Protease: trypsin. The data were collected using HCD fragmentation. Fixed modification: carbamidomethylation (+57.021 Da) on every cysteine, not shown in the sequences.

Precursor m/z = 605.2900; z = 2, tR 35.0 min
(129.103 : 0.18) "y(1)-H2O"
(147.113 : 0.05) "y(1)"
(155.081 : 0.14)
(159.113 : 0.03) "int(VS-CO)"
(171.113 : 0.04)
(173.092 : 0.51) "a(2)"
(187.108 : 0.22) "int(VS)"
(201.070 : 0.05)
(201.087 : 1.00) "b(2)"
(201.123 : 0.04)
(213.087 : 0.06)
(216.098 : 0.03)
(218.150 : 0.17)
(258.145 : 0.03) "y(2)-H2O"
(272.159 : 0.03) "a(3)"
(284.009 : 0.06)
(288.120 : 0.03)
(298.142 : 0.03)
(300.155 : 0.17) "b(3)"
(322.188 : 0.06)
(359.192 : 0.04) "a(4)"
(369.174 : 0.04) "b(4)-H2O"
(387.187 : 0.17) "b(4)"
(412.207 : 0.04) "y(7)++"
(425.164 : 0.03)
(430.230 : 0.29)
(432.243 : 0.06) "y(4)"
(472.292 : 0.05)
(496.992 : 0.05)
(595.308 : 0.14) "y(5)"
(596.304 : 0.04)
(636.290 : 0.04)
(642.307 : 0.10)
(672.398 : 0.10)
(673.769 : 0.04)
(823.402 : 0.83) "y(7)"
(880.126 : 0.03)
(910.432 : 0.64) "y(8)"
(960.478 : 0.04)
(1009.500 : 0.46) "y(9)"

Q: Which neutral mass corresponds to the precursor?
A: Evaluating 2 × (m/z − 1.00728) gives 1208.565 Da.

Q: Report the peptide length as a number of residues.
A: Peptide length = 11 residues.

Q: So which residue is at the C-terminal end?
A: Lysine, written K.

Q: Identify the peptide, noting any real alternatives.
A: AEVSPMYGVQ(deam)K
ID confidence: 90%
Also possible: -

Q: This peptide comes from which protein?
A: Growth hormone-inducible transmembrane protein (GHITM, Q9H3K2), residues 302 to 312.

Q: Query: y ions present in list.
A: y1, y4, y5, y7, y8 and y9.